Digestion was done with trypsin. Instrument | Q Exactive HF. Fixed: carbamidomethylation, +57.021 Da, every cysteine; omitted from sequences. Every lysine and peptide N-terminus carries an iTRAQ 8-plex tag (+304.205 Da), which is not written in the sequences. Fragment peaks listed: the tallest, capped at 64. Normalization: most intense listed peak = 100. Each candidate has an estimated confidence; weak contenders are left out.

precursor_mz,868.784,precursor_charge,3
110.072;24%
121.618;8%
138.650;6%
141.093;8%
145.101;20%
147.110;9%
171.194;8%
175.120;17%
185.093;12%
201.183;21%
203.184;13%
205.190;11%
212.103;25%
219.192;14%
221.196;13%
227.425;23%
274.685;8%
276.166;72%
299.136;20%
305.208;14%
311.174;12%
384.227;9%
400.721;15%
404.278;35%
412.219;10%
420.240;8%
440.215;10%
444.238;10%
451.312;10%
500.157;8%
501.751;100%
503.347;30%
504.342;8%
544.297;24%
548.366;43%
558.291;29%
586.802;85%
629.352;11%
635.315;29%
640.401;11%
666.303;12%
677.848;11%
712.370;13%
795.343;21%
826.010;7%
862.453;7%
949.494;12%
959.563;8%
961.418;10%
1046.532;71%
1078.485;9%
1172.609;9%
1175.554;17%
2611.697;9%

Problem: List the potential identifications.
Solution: VVHCSDLGLSSVPSNIPFDTR
P(correct): 99%
Lower-ranked matches: none in contention

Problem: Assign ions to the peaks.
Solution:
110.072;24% [imm. H]
121.618;8% [?]
138.650;6% [?]
141.093;8% [?]
145.101;20% [?]
147.110;9% [?]
171.194;8% [?]
175.120;17% [y1]
185.093;12% [PS internal]
201.183;21% [?]
203.184;13% [?]
205.190;11% [?]
212.103;25% [?]
219.192;14% [?]
221.196;13% [?]
227.425;23% [?]
274.685;8% [?]
276.166;72% [y2]
299.136;20% [PSN internal]
305.208;14% [?]
311.174;12% [?]
384.227;9% [?]
400.721;15% [b4 2+]
404.278;35% [b1]
412.219;10% [PSNI internal]
420.240;8% [?]
440.215;10% [?]
444.238;10% [b5 2+]
451.312;10% [?]
500.157;8% [HCSD internal]
501.751;100% [b6 2+]
503.347;30% [b2]
504.342;8% [?]
544.297;24% [?]
548.366;43% [?]
558.291;29% [b7 2+]
586.802;85% [b8 2+]
629.352;11% [?]
635.315;29% [y5]
640.401;11% [b3]
666.303;12% [?]
677.848;11% [b10-H2O 2+]
712.370;13% [?]
795.343;21% [?]
826.010;7% [?]
862.453;7% [y7]
949.494;12% [?]
959.563;8% [?]
961.418;10% [?]
1046.532;71% [y9]
1078.485;9% [?]
1172.609;9% [b8]
1175.554;17% [?]
2611.697;9% [?]

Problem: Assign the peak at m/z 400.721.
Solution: The peak at m/z 400.721 is the ion b4 2+, which here means the first 4 residues (VVHC), charge 2+.

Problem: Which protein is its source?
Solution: Asporin (ASPN, A0A452ESI2), residues 75 to 95.